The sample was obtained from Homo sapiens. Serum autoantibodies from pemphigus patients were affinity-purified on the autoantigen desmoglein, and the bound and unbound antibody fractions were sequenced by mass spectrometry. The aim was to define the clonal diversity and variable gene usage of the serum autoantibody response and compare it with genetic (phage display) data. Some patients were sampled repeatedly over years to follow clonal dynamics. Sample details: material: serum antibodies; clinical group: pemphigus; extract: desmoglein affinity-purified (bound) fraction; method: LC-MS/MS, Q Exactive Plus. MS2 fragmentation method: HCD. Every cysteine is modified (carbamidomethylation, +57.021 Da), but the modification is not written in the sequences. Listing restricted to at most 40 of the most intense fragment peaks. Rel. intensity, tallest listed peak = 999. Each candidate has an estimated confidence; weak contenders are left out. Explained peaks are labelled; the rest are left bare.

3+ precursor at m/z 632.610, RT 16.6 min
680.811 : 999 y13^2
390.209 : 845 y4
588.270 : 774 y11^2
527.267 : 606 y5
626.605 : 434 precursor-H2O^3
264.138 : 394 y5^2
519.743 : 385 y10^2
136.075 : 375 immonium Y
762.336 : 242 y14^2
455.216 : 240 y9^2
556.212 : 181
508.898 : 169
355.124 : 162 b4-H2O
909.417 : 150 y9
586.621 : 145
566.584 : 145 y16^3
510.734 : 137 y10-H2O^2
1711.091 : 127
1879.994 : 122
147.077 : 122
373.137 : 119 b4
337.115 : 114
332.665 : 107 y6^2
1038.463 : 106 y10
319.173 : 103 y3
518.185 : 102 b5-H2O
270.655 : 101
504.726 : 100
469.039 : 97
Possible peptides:
1. [-17.0265]-QSSSYGQHESASHHASGR 90%
Modified residues: cyclisation to pyroglutamate on the N-terminus
Formula: C76H110N28O30
Intensity explained: 83%
Bonds covered: 10 of 17
Protein: Hornerin (HRNR, Q86YZ3)
Precursor neutral mass: 1894.808 Da